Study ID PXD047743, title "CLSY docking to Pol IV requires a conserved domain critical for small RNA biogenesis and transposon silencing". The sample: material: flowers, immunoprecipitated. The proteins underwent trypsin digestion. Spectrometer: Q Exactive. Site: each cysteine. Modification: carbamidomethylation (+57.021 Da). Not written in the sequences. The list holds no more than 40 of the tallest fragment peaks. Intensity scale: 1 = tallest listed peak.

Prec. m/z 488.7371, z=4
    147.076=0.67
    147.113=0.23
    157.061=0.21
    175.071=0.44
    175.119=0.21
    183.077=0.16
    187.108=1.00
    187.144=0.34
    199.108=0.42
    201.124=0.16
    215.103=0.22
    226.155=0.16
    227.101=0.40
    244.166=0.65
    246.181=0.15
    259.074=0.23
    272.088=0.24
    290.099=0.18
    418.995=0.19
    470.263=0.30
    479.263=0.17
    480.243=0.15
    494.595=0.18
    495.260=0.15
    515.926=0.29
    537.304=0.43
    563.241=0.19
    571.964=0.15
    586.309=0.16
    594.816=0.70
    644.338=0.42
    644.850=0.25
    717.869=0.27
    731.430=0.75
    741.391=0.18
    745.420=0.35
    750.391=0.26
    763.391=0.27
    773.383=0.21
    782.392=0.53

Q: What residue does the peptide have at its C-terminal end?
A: Lysine (K)

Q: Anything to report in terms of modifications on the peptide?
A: Yes, oxidation on M6.

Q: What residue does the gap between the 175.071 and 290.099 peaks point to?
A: For a gap of 115.028, the match is aspartate (D), with residue mass 115.027.

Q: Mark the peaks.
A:
y(1): 147.113
y(2): 244.166
y(7): 745.420
y(10)++: 537.304
y(11)++: 594.816
y(13)++: 717.869
y(14)++: 782.392
b(2): 175.071
b(3): 290.099
y(2)-H2O: 226.155
y(11)-NH3++: 586.309
y(14)-CH4SO++: 750.391
y(14)-H2O++: 773.383
b(2)-H2O: 157.061
b(3)-H2O: 272.088
a(2): 147.076
internal DV-CO: 187.108
internal DV: 215.103

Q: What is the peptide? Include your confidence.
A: SSDVEM(ox)VDAEKSSAKQPK
Estimated confidence: 0.99